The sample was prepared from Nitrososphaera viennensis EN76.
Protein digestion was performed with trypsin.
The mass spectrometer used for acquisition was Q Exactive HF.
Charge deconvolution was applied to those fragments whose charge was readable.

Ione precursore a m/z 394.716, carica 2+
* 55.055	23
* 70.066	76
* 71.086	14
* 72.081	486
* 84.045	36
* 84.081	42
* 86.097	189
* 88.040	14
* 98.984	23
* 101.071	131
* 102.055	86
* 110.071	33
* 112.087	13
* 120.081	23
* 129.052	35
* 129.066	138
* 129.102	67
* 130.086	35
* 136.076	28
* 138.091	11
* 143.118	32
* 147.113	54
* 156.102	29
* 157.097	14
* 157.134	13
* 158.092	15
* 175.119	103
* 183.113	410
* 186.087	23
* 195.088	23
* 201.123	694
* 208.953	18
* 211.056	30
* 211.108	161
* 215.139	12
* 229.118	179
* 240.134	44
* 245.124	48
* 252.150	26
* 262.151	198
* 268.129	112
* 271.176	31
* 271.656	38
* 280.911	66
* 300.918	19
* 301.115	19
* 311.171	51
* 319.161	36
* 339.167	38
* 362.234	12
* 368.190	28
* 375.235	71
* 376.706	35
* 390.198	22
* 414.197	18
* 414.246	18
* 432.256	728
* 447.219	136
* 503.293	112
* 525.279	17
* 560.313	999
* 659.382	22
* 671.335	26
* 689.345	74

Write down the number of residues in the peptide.
A total of 8 residues.

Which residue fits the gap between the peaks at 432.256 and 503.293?
gap=71.037; residue=alanine (A); residue mass=71.037

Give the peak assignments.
{"y6": 560.313, "y4": 432.256, "a2": 201.123, "imm. V": 72.081, "y2": 262.151, "imm. L/I": 86.097, "b2": 229.118, "b2-H2O": 211.108, "internal GA": 129.066, "internal GA-CO": 101.071, "y5": 503.293, "b3-H2O": 268.129, "y1": 175.119, "a1": 102.055, "y3": 375.235, "internal VG-CO": 129.102, "y2-NH3": 245.124, "b4-H2O": 339.167, "y6-H2O²⁺": 271.656, "imm. E-H2O": 84.045, "y5²⁺": 252.150, "internal GAG": 186.087, "y7": 659.382, "b5": 414.197, "y4-H2O": 414.246, "y1-NH3": 158.092, "internal VG": 157.097, "imm. R-NH3": 112.087}

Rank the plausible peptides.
{"EVGAGISR": 0.99}

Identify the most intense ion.
m/z 560.313 is labelled y6, which refers to the last 6 residues (GAGISR), charge 1+.

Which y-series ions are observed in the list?
y1, y2, y3, y4, y5, y6 and y7.

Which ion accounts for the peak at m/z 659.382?
m/z 659.382 is assigned as y7, that is, the last 7 residues (VGAGISR), charge 1+.

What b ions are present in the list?
b2 and b5.